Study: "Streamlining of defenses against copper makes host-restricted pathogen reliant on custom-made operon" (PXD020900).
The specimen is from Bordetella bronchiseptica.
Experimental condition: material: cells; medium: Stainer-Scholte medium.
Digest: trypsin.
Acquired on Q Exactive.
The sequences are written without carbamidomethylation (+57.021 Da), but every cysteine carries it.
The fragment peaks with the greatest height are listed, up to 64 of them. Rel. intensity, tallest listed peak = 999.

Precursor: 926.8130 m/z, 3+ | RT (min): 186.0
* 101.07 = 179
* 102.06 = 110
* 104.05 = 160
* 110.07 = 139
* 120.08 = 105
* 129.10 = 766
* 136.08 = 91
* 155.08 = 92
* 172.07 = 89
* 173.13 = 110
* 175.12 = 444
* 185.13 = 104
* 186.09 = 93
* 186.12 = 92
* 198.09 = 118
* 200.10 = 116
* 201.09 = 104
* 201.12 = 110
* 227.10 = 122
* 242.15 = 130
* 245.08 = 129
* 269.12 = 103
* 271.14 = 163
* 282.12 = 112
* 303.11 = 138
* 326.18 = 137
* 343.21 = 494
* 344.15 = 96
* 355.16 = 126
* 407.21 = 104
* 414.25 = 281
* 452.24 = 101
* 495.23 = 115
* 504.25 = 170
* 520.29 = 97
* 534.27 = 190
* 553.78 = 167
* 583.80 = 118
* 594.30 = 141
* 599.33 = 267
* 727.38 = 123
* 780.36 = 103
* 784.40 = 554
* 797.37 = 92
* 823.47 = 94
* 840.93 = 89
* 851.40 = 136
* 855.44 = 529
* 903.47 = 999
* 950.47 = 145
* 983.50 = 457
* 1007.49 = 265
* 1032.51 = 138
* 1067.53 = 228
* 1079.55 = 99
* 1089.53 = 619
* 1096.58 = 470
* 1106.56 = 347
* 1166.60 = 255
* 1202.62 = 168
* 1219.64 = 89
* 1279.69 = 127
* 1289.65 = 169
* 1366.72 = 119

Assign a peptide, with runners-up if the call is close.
{"GSHVNVGEAVGVIAAQSIGEPGTQLTMR": "99%"}

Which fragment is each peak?
903.47: y8, 1089.53: y10, 175.12: y1, 1106.56: b12, 1007.49: b11, 101.07: immonium Q, 504.25: b11^2, 1289.65: y12, 1202.62: y11, 553.78: b12^2, 271.14: internal-NVG, 104.05: immonium M, 950.47: b10, 594.30: b6, 110.07: immonium H, 1032.51: y9, 851.40: b9, 495.23: b5, 282.12: b3, 102.06: immonium E, 407.21: y3, 780.36: b8, 452.24: y8^2, 520.29: y4, 1219.64: b13

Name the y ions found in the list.
y1, y3, y4, y8, y9, y10, y11 and y12.

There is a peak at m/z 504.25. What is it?
Ion b11^2 is the peak at m/z 504.25: the first 11 residues (GSHVNVGEAVG), charge 2+.

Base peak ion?
Assignment for m/z 903.47: y8, i.e. the last 8 residues (PGTQLTMR), charge 1+.